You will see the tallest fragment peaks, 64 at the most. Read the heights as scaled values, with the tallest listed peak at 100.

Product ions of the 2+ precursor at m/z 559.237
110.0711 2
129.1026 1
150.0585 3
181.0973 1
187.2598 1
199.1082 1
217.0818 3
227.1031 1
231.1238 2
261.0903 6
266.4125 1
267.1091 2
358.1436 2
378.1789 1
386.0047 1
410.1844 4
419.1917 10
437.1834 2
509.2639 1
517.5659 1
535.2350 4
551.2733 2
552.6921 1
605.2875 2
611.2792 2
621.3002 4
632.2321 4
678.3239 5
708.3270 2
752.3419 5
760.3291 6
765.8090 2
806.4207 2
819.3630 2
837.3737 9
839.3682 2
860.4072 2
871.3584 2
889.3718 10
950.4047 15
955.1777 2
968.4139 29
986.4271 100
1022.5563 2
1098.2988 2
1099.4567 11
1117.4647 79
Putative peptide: MPEKHESEM
Confidence: 99%
Modifications: none | Elemental formula: C45H72N12O17S2 | Protein's organism: Homo sapiens | Measured neutral mass: 1116.459 Da | Order taken from the database: H5-E6
Ion assignments: 986.4271 -> y8, 1117.4647 -> prec, 968.4139 -> b8, 950.4047 -> b8-H2O, 889.3718 -> y7, 261.0903 -> y2-H2O, 760.3291 -> y6, 752.3419 -> b6, 632.2321 -> y5, 621.3002 -> internal PEKHE, 150.0585 -> y1, 217.0818 -> internal ES, 605.2875 -> b5-H2O, 110.0711 -> immonium H, 839.3682 -> b7, 358.1436 -> b3, 267.1091 -> internal HE, 708.3270 -> internal PEKHES, 871.3584 -> y7-H2O, 227.1031 -> internal PE, 199.1082 -> internal PE-CO

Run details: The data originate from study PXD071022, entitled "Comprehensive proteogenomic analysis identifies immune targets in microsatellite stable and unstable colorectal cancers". Source organism: Homo sapiens. Sample conditions: material: primary tumor tissue (large intestine); clinical group: colorectal adenocarcinoma; extract: HLA class I peptides (W6/32 immunoprecipitation). No protease was added before measurement. Spectra from Orbitrap Ascend.